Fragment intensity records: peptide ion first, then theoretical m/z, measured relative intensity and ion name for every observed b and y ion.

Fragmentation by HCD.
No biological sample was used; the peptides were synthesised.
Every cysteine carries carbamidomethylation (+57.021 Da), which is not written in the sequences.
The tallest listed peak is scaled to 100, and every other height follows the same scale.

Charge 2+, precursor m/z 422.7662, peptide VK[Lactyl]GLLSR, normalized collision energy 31
- 175.119 / 9.5 y1
- 262.151 / 5.0 y2
- 300.192 / 15.1 b2
- 357.213 / 4.8 b3
- 373.232 / 18.3 y6++
- 375.235 / 7.5 y3
- 470.297 / 1.3 b4
- 488.319 / 6.1 y4
- 545.341 / 100.0 y5
- 583.381 / 0.4 b5
- 670.413 / 0.1 b6
- 745.457 / 28.0 y6

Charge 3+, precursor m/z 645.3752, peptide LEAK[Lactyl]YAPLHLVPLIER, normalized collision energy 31
- 175.119 / 22.3 y1
- 243.134 / 90.2 b2
- 304.162 / 4.8 y2
- 314.171 / 19.1 b3
- 374.697 / 0.3 b6++
- 417.246 / 5.3 y3
- 488.801 / 38.0 y8++
- 514.287 / 6.1 b4
- 530.330 / 1.2 y4
- 545.343 / 5.8 y9++
- 548.295 / 10.6 b9++
- 593.869 / 60.1 y10++
- 604.837 / 2.5 b10++
- 627.382 / 100.0 y5
- 629.388 / 49.0 y11++
- 677.350 / 1.8 b5
- 710.919 / 47.7 y12++
- 726.451 / 45.1 y6
- 748.388 / 3.7 b6
- 759.440 / 0.2 b13++
- 810.977 / 18.8 y13++
- 839.535 / 52.3 y7
- 845.440 / 1.1 b7
- 846.496 / 63.5 y14++
- 911.017 / 10.3 y15++
- 958.524 / 4.0 b8
- 976.594 / 24.6 y8
- 1089.678 / 5.3 y9
- 1095.583 / 1.2 b9
- 1186.731 / 37.0 y10
- 1257.768 / 7.0 y11
- 1307.736 / 0.1 b11
- 1420.831 / 6.6 y12
- 1517.873 / 0.3 b13

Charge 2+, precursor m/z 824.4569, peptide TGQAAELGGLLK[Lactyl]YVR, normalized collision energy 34
- 159.076 / 11.6 b2
- 175.119 / 25.9 y1
- 274.187 / 4.7 y2
- 287.135 / 38.8 b3
- 358.172 / 14.5 b4
- 429.209 / 9.9 b5
- 437.251 / 12.7 y3
- 558.252 / 5.6 b6
- 637.367 / 13.2 y4
- 671.336 / 2.3 b7
- 750.451 / 14.1 y5
- 863.535 / 4.9 y6
- 920.556 / 24.4 y7
- 977.578 / 100.0 y8
- 1090.662 / 59.8 y9
- 1219.704 / 51.6 y10
- 1290.742 / 43.4 y11
- 1361.779 / 29.6 y12

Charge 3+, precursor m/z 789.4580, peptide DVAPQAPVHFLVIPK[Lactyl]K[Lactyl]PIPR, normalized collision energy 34
- 175.119 / 4.0 y1
- 215.103 / 30.2 b2
- 272.172 / 4.3 y2
- 286.140 / 6.9 b3
- 482.309 / 16.1 y4
- 490.300 / 32.6 y7++
- 546.842 / 1.5 y8++
- 682.425 / 7.0 y5
- 778.409 / 3.0 b8
- 882.541 / 7.0 y6
- 893.043 / 2.0 y14++
- 915.468 / 1.5 b9
- 928.561 / 2.4 y15++
- 979.594 / 100.0 y7
- 991.559 / 1.6 b17++
- 1041.117 / 8.8 y17++
- 1076.636 / 2.6 y18++
- 1092.678 / 17.7 y8
- 1175.621 / 5.2 b11
- 1191.746 / 9.9 y9
- 1274.689 / 9.7 b12
- 1304.830 / 9.4 y10
- 1387.773 / 4.4 b13
- 1451.898 / 7.5 y11
- 1588.957 / 4.0 y12
- 1785.078 / 1.2 y14

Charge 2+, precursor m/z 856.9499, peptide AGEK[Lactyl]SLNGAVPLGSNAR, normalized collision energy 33
- 129.066 / 2.7 b2
- 175.119 / 23.9 y1
- 246.156 / 2.3 y2
- 258.108 / 9.9 b3
- 360.199 / 2.4 y3
- 447.231 / 2.6 y4
- 458.225 / 7.2 b4
- 471.262 / 2.7 y10++
- 504.252 / 10.6 y5
- 545.257 / 4.8 b5
- 658.341 / 2.2 b6
- 714.389 / 100.0 y7
- 734.376 / 4.1 b15++
- 813.458 / 23.6 y8
- 821.431 / 3.0 y16++
- 829.405 / 2.2 b8
- 884.495 / 10.0 y9
- 941.516 / 34.3 y10
- 1055.559 / 40.4 y11
- 1168.643 / 21.6 y12
- 1255.675 / 26.9 y13

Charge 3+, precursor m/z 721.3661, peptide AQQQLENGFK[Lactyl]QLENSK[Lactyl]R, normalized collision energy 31
- 175.119 / 87.8 y1
- 200.103 / 35.5 b2
- 328.162 / 20.4 b3
- 353.180 / 16.0 y5++
- 375.235 / 6.9 y2
- 456.220 / 16.7 b4
- 462.267 / 41.5 y3
- 569.304 / 35.2 b5
- 576.310 / 74.8 y4
- 608.801 / 14.6 b10++
- 647.344 / 2.7 y9++
- 698.347 / 13.6 b6
- 705.353 / 100.0 y5
- 818.437 / 55.6 y6
- 869.411 / 15.1 b8
- 946.495 / 36.5 y7
- 981.998 / 3.0 y15++
- 994.490 / 2.9 b16++
- 1016.480 / 14.0 b9
- 1146.611 / 14.8 y8
- 1216.596 / 3.3 b10
- 1293.680 / 1.1 y9
- 1787.856 / 8.2 b15

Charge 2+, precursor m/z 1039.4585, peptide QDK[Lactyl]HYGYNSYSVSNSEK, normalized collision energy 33
- 147.113 / 45.7 y1
- 363.187 / 37.3 y3
- 444.209 / 64.6 b3
- 564.262 / 100.0 y5
- 581.268 / 51.4 b4
- 1497.649 / 83.6 y13

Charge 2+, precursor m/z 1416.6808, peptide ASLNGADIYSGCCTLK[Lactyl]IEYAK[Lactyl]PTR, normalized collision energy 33
- 175.119 / 32.3 y1
- 373.219 / 100.0 y3
- 573.336 / 36.3 y4
- 629.289 / 17.5 b7
- 644.373 / 23.6 y5
- 807.436 / 67.7 y6
- 936.479 / 72.9 y7
- 1049.563 / 56.6 y8
- 1249.679 / 58.1 y9
- 1362.763 / 13.7 y10

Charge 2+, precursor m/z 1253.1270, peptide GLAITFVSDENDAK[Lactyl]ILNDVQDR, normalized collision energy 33
- 171.113 / 34.5 b2
- 175.119 / 83.0 y1
- 242.150 / 85.7 b3
- 290.146 / 15.1 y2
- 418.204 / 36.9 y3
- 517.273 / 58.0 y4
- 603.350 / 18.1 b6
- 632.300 / 24.4 y5
- 746.343 / 80.4 y6
- 859.427 / 100.0 y7
- 972.511 / 62.1 y8
- 1172.627 / 38.2 y9
- 1243.664 / 47.1 y10
- 1358.691 / 29.8 y11
- 1472.734 / 30.1 y12
- 1601.777 / 21.8 y13
- 1716.803 / 30.2 y14
- 1803.836 / 66.7 y15

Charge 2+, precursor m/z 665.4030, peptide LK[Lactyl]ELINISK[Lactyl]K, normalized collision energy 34
- 147.113 / 63.4 y1
- 314.207 / 79.8 b2
- 347.229 / 100.0 y2
- 434.261 / 39.1 y3
- 443.250 / 40.0 b3
- 547.345 / 12.7 y4
- 556.334 / 9.2 b4
- 608.861 / 4.8 y9++
- 661.388 / 33.0 y5
- 774.472 / 35.0 y6
- 887.556 / 25.8 y7
- 1016.599 / 61.6 y8
- 1216.715 / 8.3 y9

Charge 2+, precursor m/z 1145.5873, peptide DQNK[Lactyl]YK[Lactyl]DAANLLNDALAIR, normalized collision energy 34
- 175.119 / 55.9 y1
- 244.093 / 43.6 b2
- 288.203 / 46.8 y2
- 358.136 / 23.4 b3
- 359.240 / 37.0 y3
- 472.324 / 11.0 y4
- 543.361 / 70.8 y5
- 558.252 / 69.3 b4
- 658.388 / 21.6 y6
- 721.315 / 12.1 b5
- 772.431 / 43.2 y7
- 866.965 / 5.2 y15++
- 885.515 / 45.4 y8
- 921.431 / 8.4 b6
- 966.471 / 3.1 b16++
- 998.599 / 30.4 y9
- 1112.642 / 64.6 y10
- 1178.532 / 5.0 b9
- 1183.679 / 76.6 y11
- 1254.716 / 69.0 y12
- 1369.743 / 100.0 y13
- 1569.859 / 70.7 y14
- 1732.923 / 47.8 y15

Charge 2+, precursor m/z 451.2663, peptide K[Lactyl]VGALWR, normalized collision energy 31
- 175.119 / 29.7 y1
- 300.192 / 16.6 b2
- 351.208 / 7.1 y6++
- 357.213 / 4.1 b3
- 361.198 / 4.7 y2
- 474.282 / 5.8 y3
- 541.334 / 0.9 b5
- 545.319 / 5.5 y4
- 602.341 / 100.0 y5
- 701.409 / 23.4 y6

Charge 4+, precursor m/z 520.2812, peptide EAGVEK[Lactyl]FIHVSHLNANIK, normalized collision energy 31
- 147.113 / 96.9 y1
- 201.087 / 33.9 b2
- 258.108 / 8.2 b3
- 260.197 / 17.7 y2
- 336.706 / 3.3 y6++
- 378.212 / 6.5 y10+++
- 405.235 / 17.7 y7++
- 415.907 / 1.4 y11+++
- 445.277 / 15.6 y4
- 448.751 / 16.3 y8++
- 464.930 / 11.0 y12+++
- 498.285 / 20.4 y9++
- 507.268 / 9.9 b13+++
- 531.635 / 61.0 y13+++
- 559.320 / 49.0 y5
- 566.815 / 100.0 y10++
- 574.649 / 17.9 y14+++
- 607.672 / 15.4 y15+++
- 623.357 / 82.3 y11++
- 626.679 / 13.5 y16+++
- 650.358 / 8.6 y17+++
- 672.404 / 42.5 y6
- 686.336 / 3.9 b6
- 696.891 / 82.7 y12++
- 796.949 / 46.0 y13++
- 809.463 / 13.5 y7
- 861.470 / 28.9 y14++
- 896.495 / 60.4 y8
- 995.563 / 19.8 y9
- 1132.622 / 7.9 y10

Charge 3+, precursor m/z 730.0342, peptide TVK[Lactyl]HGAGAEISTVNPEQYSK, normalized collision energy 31
- 147.113 / 20.9 y1
- 201.123 / 19.0 b2
- 234.145 / 6.2 y2
- 333.682 / 2.1 b6++
- 362.193 / 3.4 b7++
- 376.185 / 23.0 y6++
- 397.208 / 15.9 y3
- 397.711 / 3.9 b8++
- 401.239 / 9.2 b3
- 433.206 / 2.4 y7++
- 462.233 / 30.5 b9++
- 518.775 / 21.4 b10++
- 525.267 / 15.2 y4
- 538.298 / 10.9 b4
- 562.291 / 2.9 b11++
- 654.309 / 6.0 y5
- 662.349 / 5.9 b13++
- 666.357 / 13.9 b6
- 733.362 / 3.3 y13++
- 751.362 / 82.8 y6
- 761.873 / 1.6 y14++
- 794.416 / 15.2 b8
- 865.405 / 67.9 y7
- 896.447 / 9.9 b17++
- 923.458 / 100.0 b9
- 964.473 / 25.0 y8
- 1036.542 / 39.3 b10
- 1065.521 / 32.0 y9
- 1123.574 / 4.3 b11
- 1152.553 / 20.8 y10
- 1224.622 / 1.9 b12
- 1265.637 / 1.2 y11